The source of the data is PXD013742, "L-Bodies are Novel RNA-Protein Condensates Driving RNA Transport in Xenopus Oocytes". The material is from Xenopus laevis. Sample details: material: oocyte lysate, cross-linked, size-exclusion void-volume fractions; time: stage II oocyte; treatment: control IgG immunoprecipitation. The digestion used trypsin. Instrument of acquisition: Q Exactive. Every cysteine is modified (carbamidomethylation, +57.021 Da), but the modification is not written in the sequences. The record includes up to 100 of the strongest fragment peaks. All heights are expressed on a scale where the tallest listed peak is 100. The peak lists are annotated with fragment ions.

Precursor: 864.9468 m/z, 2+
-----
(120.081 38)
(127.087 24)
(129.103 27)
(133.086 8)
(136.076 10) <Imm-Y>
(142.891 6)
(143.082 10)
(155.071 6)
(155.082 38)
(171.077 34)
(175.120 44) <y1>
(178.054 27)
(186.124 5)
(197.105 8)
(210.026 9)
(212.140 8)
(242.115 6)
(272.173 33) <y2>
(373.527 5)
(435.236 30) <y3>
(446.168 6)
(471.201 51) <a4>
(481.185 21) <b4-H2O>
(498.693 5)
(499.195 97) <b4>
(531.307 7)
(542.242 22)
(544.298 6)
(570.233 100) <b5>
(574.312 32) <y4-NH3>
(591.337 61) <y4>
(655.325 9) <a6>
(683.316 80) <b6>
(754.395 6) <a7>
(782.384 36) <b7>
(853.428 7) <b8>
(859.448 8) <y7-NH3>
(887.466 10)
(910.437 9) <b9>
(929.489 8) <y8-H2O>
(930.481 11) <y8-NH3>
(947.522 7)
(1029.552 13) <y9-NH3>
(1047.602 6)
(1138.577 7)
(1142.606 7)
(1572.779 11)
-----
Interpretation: [-17.0265]-QYSHALVAGIDRYPR, 0.99
Mods: cyclisation to pyroglutamate on the N-terminus
Molecular formula: C78H117N23O22
Calculated monoisotopic mass: 1727.8744 Da
Explained intensity: 65%
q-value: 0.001
Order not shown by the fragments: Q1-H4, I10-D11